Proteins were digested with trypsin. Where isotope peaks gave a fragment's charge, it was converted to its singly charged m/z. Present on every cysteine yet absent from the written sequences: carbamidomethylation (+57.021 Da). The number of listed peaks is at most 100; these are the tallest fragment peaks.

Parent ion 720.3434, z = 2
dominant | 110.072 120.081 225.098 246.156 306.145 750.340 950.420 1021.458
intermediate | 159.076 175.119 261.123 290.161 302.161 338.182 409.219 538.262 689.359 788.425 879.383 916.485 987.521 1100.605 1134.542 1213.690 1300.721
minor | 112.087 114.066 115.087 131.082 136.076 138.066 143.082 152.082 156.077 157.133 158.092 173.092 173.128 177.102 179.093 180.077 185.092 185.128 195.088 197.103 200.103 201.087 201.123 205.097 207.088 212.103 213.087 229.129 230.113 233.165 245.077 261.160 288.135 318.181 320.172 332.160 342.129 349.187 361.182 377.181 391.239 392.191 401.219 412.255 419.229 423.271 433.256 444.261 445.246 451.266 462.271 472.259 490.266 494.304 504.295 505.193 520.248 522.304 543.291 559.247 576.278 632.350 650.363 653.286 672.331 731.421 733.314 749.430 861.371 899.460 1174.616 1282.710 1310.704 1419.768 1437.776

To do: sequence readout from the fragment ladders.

A neutral mass of 1438.672 Da follows from the precursor at m/z 720.3434 with charge 2+.

Starting from water plus a proton (19.018), the y series reads from the C-terminus:
y1 175.119: +156.101 = R
y2 246.156: +71.037 = A
y3 409.219: +163.063 = Y
y4 538.262: +129.043 = E
y5 653.286: +115.024 = D
y6 750.340: +97.054 = P
y7 879.383: +129.043 = E
y8 950.420: +71.037 = A
y9 1021.458: +71.038 = A
y10 1134.542: +113.084 = L/I
Gap between the last y ion and the whole peptide (MH+): 305.14 = a gap, left open

b series (read from the N-terminus; start 1.007, a proton):
b2 159.076: +158.069 = a gap that may be A + S, or G + T (this step gives no order)
b3 306.145: +147.069 = F
b4 419.229: +113.084 = L/I
b5 490.266: +71.037 = A

That gives (158.069 Da)FLAAEPDEYAR; these steps do not settle the rest. L = Leu or Ile.

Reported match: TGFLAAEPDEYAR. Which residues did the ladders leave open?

TG accounts for the 158.069 gap (calc. 158.069).
Whole peptide: calculated 1438.673 Da, measured 1438.672.

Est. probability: 0.99
Explained peaks: 175.119 is y1, 246.156 is y2, 409.219 is y3, 538.262 is y4, 653.286 is y5, 750.340 is y6, 879.383 is y7, 950.420 is y8, 1021.458 is y9, 1134.542 is y10, 159.076 is b2, 306.145 is b3, 419.229 is b4, 490.266 is b5, 158.092 is y1-NH3, 229.129 is y2-NH3, 392.191 is y3-NH3, 520.248 is y4-H2O, 733.314 is y6-NH3, 861.371 is y7-H2O, 288.135 is b3-H2O, 401.219 is b4-H2O, 472.259 is b5-H2O, 543.291 is b6-H2O, 672.331 is b7-H2O, 131.082 is a2, 462.271 is a5, 115.087 is int(AA-CO), 143.082 is int(AA), 157.133 is int(LA-CO), 173.092 is int(AE-CO), 177.102 is int(GF-CO), 185.092 is int(PD-CO), 185.128 is int(LA), 201.087 is int(AE), 205.097 is int(GF), 213.087 is int(PD), 233.165 is int(FL-CO), 245.077 is int(DE), 261.160 is int(FL), 318.181 is int(GFL), 342.129 is int(EPD), 505.193 is int(PDEY), 112.087 is imm R-NH3, 120.081 is imm F, 136.076 is imm Y